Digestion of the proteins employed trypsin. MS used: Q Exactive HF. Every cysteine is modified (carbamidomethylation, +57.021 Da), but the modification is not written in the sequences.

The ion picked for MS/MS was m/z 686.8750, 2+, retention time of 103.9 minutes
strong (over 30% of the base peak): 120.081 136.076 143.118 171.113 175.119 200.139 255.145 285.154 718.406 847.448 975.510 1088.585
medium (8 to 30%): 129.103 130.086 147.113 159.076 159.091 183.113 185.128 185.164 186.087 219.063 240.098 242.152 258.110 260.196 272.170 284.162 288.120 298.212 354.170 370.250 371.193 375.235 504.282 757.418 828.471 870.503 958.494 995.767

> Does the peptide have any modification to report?
Negative.

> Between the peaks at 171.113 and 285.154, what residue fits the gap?
The spacing comes out at 114.041. That corresponds to asparagine (N), residue mass 114.043.

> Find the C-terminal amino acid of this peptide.
Arginine, written R.

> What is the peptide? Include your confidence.
VANIQETLESLR [near certain, 99%]

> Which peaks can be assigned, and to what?
a2 at 143.118, b2 at 171.113, y1 at 175.119, int. AN at 186.087, int. QE-18 at 240.098, int. IQ at 242.152, int. QE at 258.110, b3 at 285.154, int. IQE at 371.193, y3 at 375.235, y4 at 504.282, y6 at 718.406, y7 at 847.448, y8-17 at 958.494, y8 at 975.510, y9 at 1088.585

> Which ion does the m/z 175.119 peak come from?
The identity of the m/z 175.119 peak is y1: the last residue (R), charge 1+.